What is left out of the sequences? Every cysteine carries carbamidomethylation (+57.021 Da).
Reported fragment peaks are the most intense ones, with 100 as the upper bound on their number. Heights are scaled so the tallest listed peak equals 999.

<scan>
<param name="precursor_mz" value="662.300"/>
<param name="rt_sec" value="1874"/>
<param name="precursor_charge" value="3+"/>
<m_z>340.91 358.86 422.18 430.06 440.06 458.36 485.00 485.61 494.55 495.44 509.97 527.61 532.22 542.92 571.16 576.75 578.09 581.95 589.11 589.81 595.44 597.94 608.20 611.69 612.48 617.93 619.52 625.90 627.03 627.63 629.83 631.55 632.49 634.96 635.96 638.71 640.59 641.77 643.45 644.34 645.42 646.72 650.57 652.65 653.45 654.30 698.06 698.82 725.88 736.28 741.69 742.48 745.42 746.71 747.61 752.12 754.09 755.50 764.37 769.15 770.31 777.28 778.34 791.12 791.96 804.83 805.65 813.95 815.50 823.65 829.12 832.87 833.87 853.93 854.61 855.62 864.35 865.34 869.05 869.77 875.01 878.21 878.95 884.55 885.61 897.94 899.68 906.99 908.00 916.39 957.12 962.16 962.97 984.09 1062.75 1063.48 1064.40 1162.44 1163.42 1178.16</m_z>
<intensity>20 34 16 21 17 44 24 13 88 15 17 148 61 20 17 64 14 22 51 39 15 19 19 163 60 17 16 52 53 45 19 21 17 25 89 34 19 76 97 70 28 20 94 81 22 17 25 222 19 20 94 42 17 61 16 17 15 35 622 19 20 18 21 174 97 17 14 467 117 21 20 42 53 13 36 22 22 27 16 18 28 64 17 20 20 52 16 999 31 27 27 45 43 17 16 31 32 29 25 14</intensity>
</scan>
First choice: ATGEVMAM[Oxidation]GHTFEESMLK (0.80); else ATGEVMAMGHTFEESM[Oxidation]LK (0.15)
Annotation (top candidate): 736.28 = y6, 589.81 = y10^2, 698.82 = y12^2, 764.37 = y13^2, 813.95 = y14^2, 906.99 = y16^2, 458.36 = b5, 864.35 = b9

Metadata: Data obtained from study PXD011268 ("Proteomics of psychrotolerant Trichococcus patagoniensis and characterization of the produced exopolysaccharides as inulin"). The sample was obtained from Trichococcus patagoniensis. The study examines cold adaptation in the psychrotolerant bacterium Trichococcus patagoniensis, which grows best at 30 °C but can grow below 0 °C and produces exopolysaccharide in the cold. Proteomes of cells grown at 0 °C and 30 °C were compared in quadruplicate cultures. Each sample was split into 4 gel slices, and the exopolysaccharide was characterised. The sample: strain: DSM 18806T; material: cells; treatment: growth at 30 °C; extract: French press lysate, in-gel tryptic digest; fraction: gel slice d. Proteolysis was carried out with trypsin. Which instrument and fragmentation? LTQ Orbitrap and CID. Expect fragment mass errors of up to 0.5 m/z.